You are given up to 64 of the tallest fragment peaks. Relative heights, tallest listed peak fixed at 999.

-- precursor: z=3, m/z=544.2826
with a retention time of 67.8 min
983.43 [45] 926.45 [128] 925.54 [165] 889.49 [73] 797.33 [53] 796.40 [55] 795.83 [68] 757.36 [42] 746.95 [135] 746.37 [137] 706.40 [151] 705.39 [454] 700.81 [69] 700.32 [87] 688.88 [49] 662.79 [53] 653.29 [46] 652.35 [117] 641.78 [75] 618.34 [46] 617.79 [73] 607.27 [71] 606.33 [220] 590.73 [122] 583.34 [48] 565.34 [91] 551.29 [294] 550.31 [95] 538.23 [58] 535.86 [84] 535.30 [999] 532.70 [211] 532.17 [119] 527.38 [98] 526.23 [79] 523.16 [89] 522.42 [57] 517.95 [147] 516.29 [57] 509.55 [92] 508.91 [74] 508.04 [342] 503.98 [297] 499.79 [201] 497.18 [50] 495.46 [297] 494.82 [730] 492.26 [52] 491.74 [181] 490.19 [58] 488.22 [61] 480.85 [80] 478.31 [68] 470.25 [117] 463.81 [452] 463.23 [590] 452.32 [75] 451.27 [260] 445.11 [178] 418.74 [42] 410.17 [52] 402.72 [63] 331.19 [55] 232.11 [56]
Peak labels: y2+ +GR at 232.11 | y3+ +V at 331.19 | y4+ +F at 478.31 | y5+ +S at 565.34 | y6+ +S at 652.35 | y9++ +GGC(cam) at 463.81 | y10+ +G at 983.43 | y10++ at 492.26 | y12++ +VP at 590.73 | b2+ +(tmtpro)-FV at 551.29 | b4+ +PG at 705.39 | b11++ at 700.32 | y6+ 13C at 653.29 | b4+ 13C at 706.40
Sequence: (tmtpro)-FVPGGGC(cam)SSFVGR
Assignment confidence: confident, 99%
Not ruled out: none close
Theoretical neutral mass: 1629.8258 Da
Bond coverage: 9 of 12
Order not shown by the fragments: G5-C7, G12-R13

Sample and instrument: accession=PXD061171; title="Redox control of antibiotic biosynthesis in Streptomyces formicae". organism=Streptomyces formicae. The protease used was trypsin. The peptide ions were fragmented by CID; the mass spectrometer was Orbitrap Eclipse. Fragments were measured at unit resolution, so match them within 0.5 m/z.